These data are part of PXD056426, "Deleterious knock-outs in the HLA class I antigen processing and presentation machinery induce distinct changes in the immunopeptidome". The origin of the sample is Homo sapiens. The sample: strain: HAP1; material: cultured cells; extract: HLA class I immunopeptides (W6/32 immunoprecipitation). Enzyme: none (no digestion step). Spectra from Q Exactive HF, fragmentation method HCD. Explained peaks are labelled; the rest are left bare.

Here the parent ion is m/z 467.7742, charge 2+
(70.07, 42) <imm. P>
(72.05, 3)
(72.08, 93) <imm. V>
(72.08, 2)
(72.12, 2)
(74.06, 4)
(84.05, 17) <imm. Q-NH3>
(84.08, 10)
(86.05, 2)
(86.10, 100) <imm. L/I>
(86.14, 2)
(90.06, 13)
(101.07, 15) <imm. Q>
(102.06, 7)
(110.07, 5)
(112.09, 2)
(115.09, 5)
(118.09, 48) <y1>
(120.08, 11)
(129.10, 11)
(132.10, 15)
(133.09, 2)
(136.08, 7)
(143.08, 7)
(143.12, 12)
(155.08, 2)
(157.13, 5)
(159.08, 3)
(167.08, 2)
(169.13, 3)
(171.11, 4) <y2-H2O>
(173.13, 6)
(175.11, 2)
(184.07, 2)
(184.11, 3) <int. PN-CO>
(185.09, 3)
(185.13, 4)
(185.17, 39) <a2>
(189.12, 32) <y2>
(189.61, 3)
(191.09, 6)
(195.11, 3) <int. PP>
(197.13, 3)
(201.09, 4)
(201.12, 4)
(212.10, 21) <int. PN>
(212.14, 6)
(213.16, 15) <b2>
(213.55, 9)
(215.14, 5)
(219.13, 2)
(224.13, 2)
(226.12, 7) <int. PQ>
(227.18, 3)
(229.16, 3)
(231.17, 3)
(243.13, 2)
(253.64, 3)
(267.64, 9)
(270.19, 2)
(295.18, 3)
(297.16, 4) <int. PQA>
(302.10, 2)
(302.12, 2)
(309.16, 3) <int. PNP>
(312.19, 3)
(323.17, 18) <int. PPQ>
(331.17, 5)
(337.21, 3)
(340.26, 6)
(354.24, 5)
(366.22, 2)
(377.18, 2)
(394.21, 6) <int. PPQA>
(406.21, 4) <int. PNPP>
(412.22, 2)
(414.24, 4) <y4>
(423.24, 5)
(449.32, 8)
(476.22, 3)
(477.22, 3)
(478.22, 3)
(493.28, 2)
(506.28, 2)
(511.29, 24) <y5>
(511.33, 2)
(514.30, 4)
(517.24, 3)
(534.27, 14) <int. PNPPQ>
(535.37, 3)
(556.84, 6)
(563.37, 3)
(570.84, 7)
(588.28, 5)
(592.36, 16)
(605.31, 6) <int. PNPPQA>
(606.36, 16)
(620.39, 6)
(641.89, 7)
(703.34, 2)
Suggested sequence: VLPNPPQAV (very high, 98%)
Modified residues: none; Chemical formula: C43H71N11O12; Precursor mass error: +5.9 ppm; Bonds covered: 5 of 8; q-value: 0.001; Stretches of unproven order: V1-L2, P3-N4, P6-Q7